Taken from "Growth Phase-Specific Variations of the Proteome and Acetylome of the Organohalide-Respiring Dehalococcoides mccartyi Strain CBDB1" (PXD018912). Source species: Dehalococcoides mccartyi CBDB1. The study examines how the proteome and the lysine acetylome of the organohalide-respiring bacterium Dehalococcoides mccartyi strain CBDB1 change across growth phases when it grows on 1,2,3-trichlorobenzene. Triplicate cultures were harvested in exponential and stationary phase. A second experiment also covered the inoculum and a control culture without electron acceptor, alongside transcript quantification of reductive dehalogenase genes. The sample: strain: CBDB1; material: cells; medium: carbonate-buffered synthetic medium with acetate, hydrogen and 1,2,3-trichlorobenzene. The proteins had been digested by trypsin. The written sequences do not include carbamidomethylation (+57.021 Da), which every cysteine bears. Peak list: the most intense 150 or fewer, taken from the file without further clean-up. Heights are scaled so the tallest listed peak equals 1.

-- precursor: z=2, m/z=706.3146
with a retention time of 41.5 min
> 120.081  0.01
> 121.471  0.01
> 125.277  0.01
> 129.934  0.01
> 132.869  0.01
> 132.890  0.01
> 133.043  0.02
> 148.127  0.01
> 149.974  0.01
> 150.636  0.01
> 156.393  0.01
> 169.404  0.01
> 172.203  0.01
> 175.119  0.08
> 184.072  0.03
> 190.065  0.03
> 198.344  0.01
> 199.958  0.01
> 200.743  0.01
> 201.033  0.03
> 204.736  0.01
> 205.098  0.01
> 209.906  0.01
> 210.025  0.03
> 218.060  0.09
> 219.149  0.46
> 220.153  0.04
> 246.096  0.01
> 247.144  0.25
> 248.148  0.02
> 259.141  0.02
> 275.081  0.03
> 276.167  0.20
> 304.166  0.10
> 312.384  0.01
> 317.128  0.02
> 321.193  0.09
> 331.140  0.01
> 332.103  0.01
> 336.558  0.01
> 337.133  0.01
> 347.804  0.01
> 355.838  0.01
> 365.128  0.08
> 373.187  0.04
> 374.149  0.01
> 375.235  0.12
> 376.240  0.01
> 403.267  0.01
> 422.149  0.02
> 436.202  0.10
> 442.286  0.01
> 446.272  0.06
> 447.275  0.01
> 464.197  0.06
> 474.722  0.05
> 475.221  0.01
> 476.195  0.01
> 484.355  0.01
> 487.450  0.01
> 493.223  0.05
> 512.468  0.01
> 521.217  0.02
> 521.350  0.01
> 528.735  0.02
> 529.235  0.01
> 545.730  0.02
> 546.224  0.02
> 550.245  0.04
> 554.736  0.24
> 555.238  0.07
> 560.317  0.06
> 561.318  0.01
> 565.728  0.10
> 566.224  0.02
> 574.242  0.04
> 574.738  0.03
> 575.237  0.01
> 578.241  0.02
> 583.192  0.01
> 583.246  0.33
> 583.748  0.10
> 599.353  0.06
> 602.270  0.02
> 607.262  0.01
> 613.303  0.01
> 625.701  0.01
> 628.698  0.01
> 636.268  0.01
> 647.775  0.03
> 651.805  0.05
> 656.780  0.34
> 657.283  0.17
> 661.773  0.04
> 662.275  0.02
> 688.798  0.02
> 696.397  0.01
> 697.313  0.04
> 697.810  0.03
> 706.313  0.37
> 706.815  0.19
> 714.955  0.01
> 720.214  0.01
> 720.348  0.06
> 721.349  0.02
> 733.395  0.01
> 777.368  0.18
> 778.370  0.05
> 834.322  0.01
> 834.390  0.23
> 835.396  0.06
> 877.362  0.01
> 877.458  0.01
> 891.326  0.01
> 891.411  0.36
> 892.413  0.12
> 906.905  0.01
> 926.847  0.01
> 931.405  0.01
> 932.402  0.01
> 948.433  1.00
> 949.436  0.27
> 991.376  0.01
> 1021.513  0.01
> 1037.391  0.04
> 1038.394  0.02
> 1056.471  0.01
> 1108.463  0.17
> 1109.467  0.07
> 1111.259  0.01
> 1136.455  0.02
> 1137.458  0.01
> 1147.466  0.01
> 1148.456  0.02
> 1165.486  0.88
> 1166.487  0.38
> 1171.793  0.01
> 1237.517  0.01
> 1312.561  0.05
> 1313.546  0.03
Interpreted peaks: 175.12 (y1 +R); 276.17 (y2 +T); 375.24 (y3 +V); 446.27 (y4 +A); 560.32 (y5 +N); 720.35 (y6 +C); 777.37 (y7 +G); 834.39 (y8 +G); 891.41 (y9 +G); 948.43 (y10 +G); 474.72 (y10(2+)); 1108.46 (y11 +C); 554.74 (y11(2+)); 1165.49 (y12 +G); 583.25 (y12(2+)); 1312.56 (y13 +F); 656.78 (y13(2+)); 247.14 (b2 +VF); 304.17 (b3 +G); 464.20 (b4 +C); 521.22 (b5 +G); 578.24 (b6 +G); 1037.39 (b11); 1136.46 (b12 +V); 1237.52 (b13 +T); 259.14 (y2-NH3); 931.41 (y10-NH3); 545.73 (y11-H2O(2+)); 546.22 (y11-NH3(2+)); 1147.47 (y12-H2O); 1148.46 (y12-NH3); 574.24 (y12-H2O(2+)); 647.78 (y13-H2O(2+)); 219.15 (a2); 436.20 (a4); 493.22 (a5); 550.25 (a6); 697.31 (precursor-H2O(2+)); 706.31 (precursor(2+)); 190.07 (GC-CO internal); 205.10 (FG internal); 218.06 (GC internal); 275.08 (CN internal); 332.10 (GCN internal); 365.13 (FGC internal); 422.15 (FGCG internal); 120.08 (immonium F); 133.04 (immonium C(cam)); 220.15 (a2+i); 248.15 (b2+i); 376.24 (y3+i); 447.28 (y4+i); 475.22 (y10(2+)+i); 555.24 (y11(2+)+i); 561.32 (y5+i); 574.74 (y12-H2O(2+)+i); 575.24 (y12-H2O(2+)+2i); 583.75 (y12(2+)+i); 657.28 (y13(2+)+i); 697.81 (precursor-H2O(2+)+i); 706.82 (precursor(2+)+i); 721.35 (y6+i); 778.37 (y7+i); 835.40 (y8+i); 892.41 (y9+i); 932.40 (y10-NH3+i); 949.44 (y10+i); 1038.39 (b11+i); 1109.47 (y11+i); 1137.46 (b12+i); 1166.49 (y12+i)
Possible peptides:
  VFGCGGGGCNAVTR	firm, 99%
Formula: C56H90N20O19S2
Bonds covered: 13 of 13
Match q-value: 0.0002